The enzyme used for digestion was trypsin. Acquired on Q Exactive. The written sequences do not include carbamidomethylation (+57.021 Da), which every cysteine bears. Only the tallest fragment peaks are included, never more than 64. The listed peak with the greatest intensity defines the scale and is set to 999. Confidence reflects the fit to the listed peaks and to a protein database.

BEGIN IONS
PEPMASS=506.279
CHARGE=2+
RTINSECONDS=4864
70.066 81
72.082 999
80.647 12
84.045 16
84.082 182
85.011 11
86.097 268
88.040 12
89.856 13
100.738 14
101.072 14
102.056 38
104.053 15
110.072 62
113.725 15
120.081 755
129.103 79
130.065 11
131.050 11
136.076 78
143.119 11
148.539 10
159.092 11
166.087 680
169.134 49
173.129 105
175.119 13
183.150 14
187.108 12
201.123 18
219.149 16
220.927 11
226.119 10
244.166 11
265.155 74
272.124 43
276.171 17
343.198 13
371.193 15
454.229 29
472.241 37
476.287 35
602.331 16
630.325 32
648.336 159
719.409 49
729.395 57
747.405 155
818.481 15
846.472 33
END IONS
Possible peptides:
1. KFTVGDVVF, firm
Mods: none
Formula: C49H74N10O13
Calculated mass: 1010.5437 Da
Share of listed intensity explained: 77%
Observed mass: 1010.543 Da
Peak assignments:
imm(V)	72.082
imm(K-NH3)	84.082
imm(D)	88.040
imm(F)	120.081
y(1)+	166.087
internal TV-CO	173.129
internal TV	201.123
y(2)+	265.155
internal VGD	272.124
b(2)+	276.171
internal VGDV	371.193
b(4)+	476.287
b(6)-H2O+	630.325
b(6)+	648.336
a(7)+	719.409
b(7)-H2O+	729.395
b(7)+	747.405
a(8)+	818.481
b(8)+	846.472